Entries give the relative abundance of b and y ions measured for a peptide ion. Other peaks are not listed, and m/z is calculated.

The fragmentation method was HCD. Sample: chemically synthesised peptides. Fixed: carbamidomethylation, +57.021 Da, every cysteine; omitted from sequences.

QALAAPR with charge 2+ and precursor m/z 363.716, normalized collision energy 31
175.119 <44> [y1]
200.103 <12> [b2]
264.169 <9> [y5++]
272.172 <56> [y2]
313.187 <9> [b3]
343.209 <66> [y3]
414.246 <100> [y4]
455.261 <1> [b5]
527.330 <92> [y5]
552.314 <1> [b6]
598.367 <14> [y6]

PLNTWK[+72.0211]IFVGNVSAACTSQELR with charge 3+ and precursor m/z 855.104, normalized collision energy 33
175.119 <72> [y1]
211.144 <15> [b2]
288.203 <45> [y2]
325.187 <36> [b3]
417.246 <17> [y3]
536.795 <13> [b8++]
545.304 <15> [y4]
612.314 <29> [b5]
632.336 <48> [y5]
721.396 <38> [b12++]
733.384 <56> [y6]
812.430 <67> [b6]
925.514 <100> [b7]
1072.583 <36> [b8]
1392.654 <18> [y13]

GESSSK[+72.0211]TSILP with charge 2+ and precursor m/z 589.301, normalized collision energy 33
116.071 <100> [y1]
187.071 <12> [b2]
229.155 <22> [y2]
274.103 <4> [b3]
448.167 <1> [b5]
648.284 <3> [b6]
749.331 <4> [b7]
836.363 <4> [b8]
949.447 <4> [b9]

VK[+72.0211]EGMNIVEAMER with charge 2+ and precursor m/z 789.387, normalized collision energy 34
175.119 <12> [y1]
300.192 <31> [b2]
304.162 <4> [y2]
429.234 <9> [b3]
435.202 <6> [y3]
486.256 <5> [b4]
506.239 <18> [y4]
635.282 <16> [y5]
731.339 <1> [b6]
734.350 <29> [y6]
844.423 <1> [b7]
847.434 <13> [y7]
961.477 <28> [y8]
1092.518 <11> [y9]
1149.539 <62> [y10]
1278.582 <100> [y11]
1478.698 <3> [y12]

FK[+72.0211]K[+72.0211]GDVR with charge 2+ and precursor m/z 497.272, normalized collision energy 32
175.119 <23> [y1]
274.187 <100> [y2]
303.168 <1> [b4++]
323.680 <1> [y5++]
348.192 <25> [b2]
389.214 <2> [y3]
423.738 <4> [y6++]
446.236 <22> [y4]
548.308 <4> [b3]
646.352 <35> [y5]
720.356 <1> [b5]
846.468 <2> [y6]

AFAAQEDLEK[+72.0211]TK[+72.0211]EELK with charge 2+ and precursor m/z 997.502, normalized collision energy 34
147.113 <76> [y1]
219.113 <95> [b2]
260.197 <62> [y2]
290.150 <100> [b3]
361.187 <23> [b4]
518.282 <34> [y4]
718.398 <35> [y5]
819.446 <33> [y6]
1019.562 <28> [y7]
1148.604 <33> [y8]
1261.689 <19> [y9]
1376.716 <29> [y10]
1505.758 <20> [y11]

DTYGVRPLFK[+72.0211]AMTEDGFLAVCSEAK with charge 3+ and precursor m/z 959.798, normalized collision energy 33
147.113 <50> [y1]
217.082 <47> [b2]
218.150 <47> [y2]
347.193 <17> [y3]
434.225 <52> [y4]
437.167 <28> [b4]
536.235 <17> [b5]
625.332 <40> [b10++]
660.851 <45> [b11++]
692.336 <79> [b6]
902.473 <37> [b8]
1049.542 <81> [b9]
1081.535 <40> [y10]
1249.658 <88> [b10]
1320.695 <100> [b11]
1451.735 <24> [b12]

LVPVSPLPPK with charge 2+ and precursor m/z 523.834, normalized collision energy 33
147.113 <10> [y1]
213.160 <41> [b2]
244.166 <21> [y2]
310.213 <2> [b3]
319.697 <2> [y6++]
341.218 <100> [y3]
417.758 <83> [y8++]
454.302 <4> [y4]
551.355 <20> [y5]
638.387 <87> [y6]
737.456 <24> [y7]
834.508 <93> [y8]

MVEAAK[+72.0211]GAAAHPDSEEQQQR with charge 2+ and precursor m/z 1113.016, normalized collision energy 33
175.119 <11> [y1]
231.116 <10> [b2]
360.159 <9> [b3]
431.196 <16> [b4]
431.236 <6> [y3]
502.233 <9> [b5]
559.295 <8> [y4]
688.337 <9> [y5]
702.349 <7> [b6]
762.345 <8> [y14++]
830.408 <6> [b8]
901.445 <9> [b9]
904.412 <31> [y7]
972.482 <7> [b10]
1019.439 <8> [y8]
1109.541 <14> [b11]
1116.492 <100> [y9]
1253.551 <29> [y10]
1324.588 <22> [y11]
1395.625 <14> [y12]
1523.683 <25> [y14]

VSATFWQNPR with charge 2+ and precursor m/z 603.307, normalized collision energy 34
175.119 <17> [y1]
187.108 <16> [b2]
258.145 <4> [b3]
272.172 <34> [y2]
350.680 <3> [y5++]
359.193 <5> [b4]
386.215 <21> [y3]
424.214 <4> [y6++]
474.738 <1> [y7++]
506.261 <2> [b5]
514.273 <39> [y4]
692.340 <1> [b6]
700.353 <100> [y5]
847.421 <72> [y6]
934.442 <1> [b8]
948.469 <52> [y7]
1019.506 <43> [y8]
1106.538 <37> [y9]

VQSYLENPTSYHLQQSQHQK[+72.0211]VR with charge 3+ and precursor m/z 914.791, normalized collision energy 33
175.119 <37> [y1]
228.134 <60> [b2]
315.166 <20> [b3]
474.303 <19> [y3]
602.362 <20> [y4]
730.889 <30> [y11++]
739.421 <25> [y5]
812.421 <22> [y12++]
906.461 <22> [y14++]
954.512 <25> [y7]
954.987 <100> [y15++]
1012.009 <42> [y16++]
1076.530 <25> [y17++]
1082.570 <23> [y8]
1133.072 <30> [y18++]
1210.629 <54> [y9]
1258.120 <40> [y20++]
1323.713 <50> [y10]
1460.772 <24> [y11]